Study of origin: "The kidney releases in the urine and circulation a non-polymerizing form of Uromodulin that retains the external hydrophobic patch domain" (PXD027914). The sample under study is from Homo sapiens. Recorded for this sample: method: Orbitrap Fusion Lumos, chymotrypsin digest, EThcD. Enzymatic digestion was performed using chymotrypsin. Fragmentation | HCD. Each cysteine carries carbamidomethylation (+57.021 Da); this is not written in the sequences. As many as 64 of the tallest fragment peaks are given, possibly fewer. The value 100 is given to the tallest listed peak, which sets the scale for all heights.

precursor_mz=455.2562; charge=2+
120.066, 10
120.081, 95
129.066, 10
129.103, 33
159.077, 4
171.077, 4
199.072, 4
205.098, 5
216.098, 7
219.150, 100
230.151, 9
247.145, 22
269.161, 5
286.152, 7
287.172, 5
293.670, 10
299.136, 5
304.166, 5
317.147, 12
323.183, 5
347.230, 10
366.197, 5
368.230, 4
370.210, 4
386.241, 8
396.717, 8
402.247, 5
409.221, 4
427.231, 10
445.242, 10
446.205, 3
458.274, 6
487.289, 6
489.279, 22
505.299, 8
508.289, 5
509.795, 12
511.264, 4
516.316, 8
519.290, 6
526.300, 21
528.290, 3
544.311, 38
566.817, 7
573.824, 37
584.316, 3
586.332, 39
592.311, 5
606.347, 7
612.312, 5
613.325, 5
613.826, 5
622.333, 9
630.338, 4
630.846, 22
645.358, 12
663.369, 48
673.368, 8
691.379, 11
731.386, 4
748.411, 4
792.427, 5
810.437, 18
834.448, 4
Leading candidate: VFGTGTKVT, very high, 99%
Mass error: +1.2 ppm
Intensity explained: 52%
Bonds covered: 7 of 8
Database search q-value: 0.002
Neutral mass: 908.498 Da
Specificity: one end was not made by the enzyme
Order taken from the database: G5-T6
Peaks accounted for: 120.066 y1 | 120.081 Imm-F | 159.077 int GT | 205.098 int FG | 216.098 int GTG | 219.150 a2 | 230.151 int TK | 247.145 b2 | 269.161 int GTK-H2O | 287.172 int GTK | 304.166 b3 | 317.147 int GTGT | 323.183 y7-H2O++ | 347.230 y3 | 386.241 int GTKV | 396.717 y8-H2O++ | 487.289 y5-H2O | 505.299 y5 | 606.347 y6 | 645.358 y7-H2O | 663.369 y7 | 673.368 b7-H2O | 691.379 b7 | 792.427 y8-H2O | 810.437 y8